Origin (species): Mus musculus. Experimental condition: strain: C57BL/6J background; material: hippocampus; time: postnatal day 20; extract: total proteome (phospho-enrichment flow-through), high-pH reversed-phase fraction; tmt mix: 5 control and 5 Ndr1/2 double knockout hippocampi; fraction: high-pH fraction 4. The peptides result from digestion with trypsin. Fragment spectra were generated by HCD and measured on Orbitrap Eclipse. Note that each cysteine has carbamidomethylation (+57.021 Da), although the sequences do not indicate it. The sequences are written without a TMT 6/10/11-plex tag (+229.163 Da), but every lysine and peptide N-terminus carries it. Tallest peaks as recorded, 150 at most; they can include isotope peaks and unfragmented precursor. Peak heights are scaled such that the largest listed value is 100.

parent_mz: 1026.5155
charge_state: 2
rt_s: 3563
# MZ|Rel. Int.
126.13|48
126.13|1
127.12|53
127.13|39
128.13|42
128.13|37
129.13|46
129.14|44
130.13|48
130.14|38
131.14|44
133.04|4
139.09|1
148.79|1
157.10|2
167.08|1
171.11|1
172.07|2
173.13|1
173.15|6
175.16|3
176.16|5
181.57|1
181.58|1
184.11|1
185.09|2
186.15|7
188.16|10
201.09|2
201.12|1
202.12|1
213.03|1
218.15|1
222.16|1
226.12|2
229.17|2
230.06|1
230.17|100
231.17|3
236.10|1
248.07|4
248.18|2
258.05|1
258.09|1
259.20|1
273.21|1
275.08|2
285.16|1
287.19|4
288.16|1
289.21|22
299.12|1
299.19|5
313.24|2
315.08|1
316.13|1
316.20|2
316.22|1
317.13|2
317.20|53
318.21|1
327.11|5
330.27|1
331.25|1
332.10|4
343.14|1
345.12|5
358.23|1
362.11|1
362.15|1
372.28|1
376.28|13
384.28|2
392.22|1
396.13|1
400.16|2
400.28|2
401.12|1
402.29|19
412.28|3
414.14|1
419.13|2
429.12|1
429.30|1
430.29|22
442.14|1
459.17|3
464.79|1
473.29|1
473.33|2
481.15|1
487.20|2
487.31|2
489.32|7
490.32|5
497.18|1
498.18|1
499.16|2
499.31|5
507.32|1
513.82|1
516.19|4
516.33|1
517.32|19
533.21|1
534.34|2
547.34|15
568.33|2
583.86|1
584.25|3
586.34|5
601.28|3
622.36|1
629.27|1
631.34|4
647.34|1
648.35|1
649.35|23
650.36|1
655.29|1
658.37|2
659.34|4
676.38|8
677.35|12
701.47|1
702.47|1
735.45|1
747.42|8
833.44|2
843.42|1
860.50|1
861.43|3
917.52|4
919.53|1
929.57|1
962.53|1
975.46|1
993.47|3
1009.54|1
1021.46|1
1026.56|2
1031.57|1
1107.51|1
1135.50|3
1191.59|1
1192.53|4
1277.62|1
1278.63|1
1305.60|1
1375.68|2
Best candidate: SISCPSCNGLAEGNK
Confidence in the match: secure
Not ruled out: none
Modifications: only the fixed ones; Elemental formula: C78[13C]8H144N22[15N]2O29S2; Theoretical neutral mass: 2051.0182 Da; Error: -0.8 ppm; Bond coverage: 13 of 14; Organism: Mus musculus; Observed mass: 2051.016 Da
Ions assigned: y1 (376.28), y2 (490.32), y3 (547.34), y4 (676.38), y5 (747.42), y6 (860.50), y7 (917.52), y8 (1031.57), y9 (1191.59), y11 (1375.68), b1 (317.20), b2 (430.29), b3 (517.32), b4 (677.35), b6 (861.43), b7 (1021.46), b8 (1135.50), b9 (1192.53), b10 (1305.60), y2-NH3 (473.29), y4-H2O (658.37), b2-H2O (412.28), b3-H2O (499.31), b4-H2O (659.34), b6-H2O (843.42), a1 (289.21), a2 (402.29), a3 (489.32), a4 (649.35), a6 (833.44), a7 (993.47), a8 (1107.51), a10 (1277.62), internal PS-CO (157.10), internal PS-H2O (167.08), internal GL (171.11), internal NG (172.07), internal IS-CO (173.13), internal PS (185.09), internal AE (201.09), internal IS (201.12), internal SC-H2O (230.06), internal SC (248.07), internal CP (258.09), internal CN (275.08), internal NGL (285.16), internal SCP-H2O (327.11), internal CNG (332.10), internal SCP (345.12), internal SCN (362.11), internal SCNG (419.13), internal PSCN (459.17), internal PSCNG (516.19), internal PSCNGL (629.27), imm C(cam) (133.04), whole tag (230.17), reporter ion (126.13), reporter ion (126.13), reporter ion (127.12), reporter ion (127.13), reporter ion (128.13), reporter ion (128.13), reporter ion (129.13), reporter ion (129.14), reporter ion (130.13), reporter ion (130.14), reporter ion (131.14), whole tag isotope (231.17), b1 isotope (318.21), a4 isotope (650.36), a10 isotope (1278.63)